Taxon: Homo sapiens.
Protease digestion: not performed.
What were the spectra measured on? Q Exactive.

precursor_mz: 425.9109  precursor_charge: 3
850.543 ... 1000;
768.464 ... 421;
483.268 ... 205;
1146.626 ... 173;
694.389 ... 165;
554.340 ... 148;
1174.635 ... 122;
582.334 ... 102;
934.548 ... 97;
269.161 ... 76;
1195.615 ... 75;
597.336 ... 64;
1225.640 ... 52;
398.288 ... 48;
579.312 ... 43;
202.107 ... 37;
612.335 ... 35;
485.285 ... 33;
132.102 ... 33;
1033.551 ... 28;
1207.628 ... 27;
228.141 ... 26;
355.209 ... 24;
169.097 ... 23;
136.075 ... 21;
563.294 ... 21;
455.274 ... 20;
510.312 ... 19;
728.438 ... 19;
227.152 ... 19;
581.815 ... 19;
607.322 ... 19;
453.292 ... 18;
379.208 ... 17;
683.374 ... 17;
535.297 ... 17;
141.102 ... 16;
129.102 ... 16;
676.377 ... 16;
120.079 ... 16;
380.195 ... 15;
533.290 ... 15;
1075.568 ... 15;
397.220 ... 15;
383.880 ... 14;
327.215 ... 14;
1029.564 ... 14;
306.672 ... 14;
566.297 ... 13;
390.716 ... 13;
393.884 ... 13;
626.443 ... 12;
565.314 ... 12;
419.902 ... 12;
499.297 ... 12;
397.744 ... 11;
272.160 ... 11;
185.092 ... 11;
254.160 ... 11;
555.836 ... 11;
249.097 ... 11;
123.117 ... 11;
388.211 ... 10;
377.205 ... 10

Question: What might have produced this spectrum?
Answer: TPRQVPSLQHL
Estimated probability: 99%

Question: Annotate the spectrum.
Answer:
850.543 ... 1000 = unknown;
768.464 ... 421 = unknown;
483.268 ... 205 = b4;
1146.626 ... 173 = unknown;
694.389 ... 165 = y6;
554.340 ... 148 = a5;
1174.635 ... 122 = unknown;
582.334 ... 102 = b5;
934.548 ... 97 = unknown;
269.161 ... 76 = y2;
1195.615 ... 75 = unknown;
597.336 ... 64 = y5;
1225.640 ... 52 = unknown;
398.288 ... 48 = unknown;
579.312 ... 43 = unknown;
202.107 ... 37 = unknown;
612.335 ... 35 = unknown;
485.285 ... 33 = unknown;
132.102 ... 33 = y1;
1033.551 ... 28 = unknown;
1207.628 ... 27 = unknown;
228.141 ... 26 = unknown;
355.209 ... 24 = b3;
169.097 ... 23 = unknown;
136.075 ... 21 = unknown;
563.294 ... 21 = internal PSLQH;
455.274 ... 20 = a4;
510.312 ... 19 = unknown;
728.438 ... 19 = unknown;
227.152 ... 19 = unknown;
581.815 ... 19 = unknown;
607.322 ... 19 = unknown;
453.292 ... 18 = unknown;
379.208 ... 17 = y3-H2O;
683.374 ... 17 = unknown;
535.297 ... 17 = unknown;
141.102 ... 16 = unknown;
129.102 ... 16 = unknown;
676.377 ... 16 = y6-H2O;
120.079 ... 16 = unknown;
380.195 ... 15 = y3-NH3;
533.290 ... 15 = unknown;
1075.568 ... 15 = unknown;
397.220 ... 15 = y3;
383.880 ... 14 = unknown;
327.215 ... 14 = a3;
1029.564 ... 14 = unknown;
306.672 ... 14 = unknown;
566.297 ... 13 = unknown;
390.716 ... 13 = unknown;
393.884 ... 13 = unknown;
626.443 ... 12 = unknown;
565.314 ... 12 = b5-NH3;
419.902 ... 12 = p-H2O^3;
499.297 ... 12 = unknown;
397.744 ... 11 = unknown;
272.160 ... 11 = unknown;
185.092 ... 11 = unknown;
254.160 ... 11 = unknown;
555.836 ... 11 = unknown;
249.097 ... 11 = unknown;
123.117 ... 11 = unknown;
388.211 ... 10 = unknown;
377.205 ... 10 = unknown

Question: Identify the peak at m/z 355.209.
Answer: m/z 355.209 is identified as b3, representing the first 3 residues (TPR), charge 1+.

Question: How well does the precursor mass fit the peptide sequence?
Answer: Theoretical m/z = 425.9104, thus error = +1.1 ppm.